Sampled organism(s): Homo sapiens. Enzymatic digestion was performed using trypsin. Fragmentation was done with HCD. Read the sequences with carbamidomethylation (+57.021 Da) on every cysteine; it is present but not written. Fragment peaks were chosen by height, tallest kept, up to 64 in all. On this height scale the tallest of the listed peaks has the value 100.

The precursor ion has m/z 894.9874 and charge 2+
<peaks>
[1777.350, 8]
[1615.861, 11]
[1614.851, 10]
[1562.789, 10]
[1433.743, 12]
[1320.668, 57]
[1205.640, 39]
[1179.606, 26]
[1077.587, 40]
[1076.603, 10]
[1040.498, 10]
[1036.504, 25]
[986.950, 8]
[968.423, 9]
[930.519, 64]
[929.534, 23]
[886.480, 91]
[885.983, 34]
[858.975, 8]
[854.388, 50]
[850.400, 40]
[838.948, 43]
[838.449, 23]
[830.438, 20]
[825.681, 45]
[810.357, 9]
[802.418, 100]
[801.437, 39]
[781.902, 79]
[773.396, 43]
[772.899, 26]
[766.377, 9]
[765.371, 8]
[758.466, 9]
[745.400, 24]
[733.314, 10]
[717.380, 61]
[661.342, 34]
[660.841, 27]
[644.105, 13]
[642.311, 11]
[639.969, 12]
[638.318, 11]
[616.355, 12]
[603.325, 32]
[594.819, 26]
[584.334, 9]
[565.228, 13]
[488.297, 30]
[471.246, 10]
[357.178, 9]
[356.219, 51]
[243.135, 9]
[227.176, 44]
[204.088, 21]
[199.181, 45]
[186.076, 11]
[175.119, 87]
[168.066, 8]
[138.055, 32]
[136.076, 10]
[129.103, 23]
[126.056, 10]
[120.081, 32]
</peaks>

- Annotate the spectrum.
  175.119 y1 | 488.297 y4 | 616.355 y5 | 745.400 y6 | 802.418 y7 | 930.519 y8 | 1077.587 y9 | 1205.640 y10 | 603.325 y10^2 | 1320.668 y11 | 660.841 y11^2 | 1433.743 y12 | 717.380 y12^2 | 1562.789 y13 | 781.902 y13^2 | 838.449 y14^2 | 227.176 b2 | 356.219 b3 | 584.334 b5 | 1614.851 b14 | 594.819 y10-17^2 | 772.899 y13-18^2 | 773.396 y13-17^2 | 199.181 a2 | 885.983 prec-18^2 | 886.480 prec-17^2 | 243.135 internal LE | 357.178 internal LDQ | 471.246 internal LELD | 120.081 immonium F | 661.342 y11^2 M+1 | 838.948 y14^2 M+1 | 1615.861 b14 M+1

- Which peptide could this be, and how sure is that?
  * ILELDQFKGQ[Deamidated]QGQKR - high

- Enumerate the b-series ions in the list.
  b2, b3, b5 and b14.

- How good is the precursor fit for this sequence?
  With a calculated m/z of 894.9838, the error comes to +4.1 ppm.

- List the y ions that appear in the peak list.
  y1, y4, y5, y6, y7, y8, y9, y10, y11, y12, y13 and y14.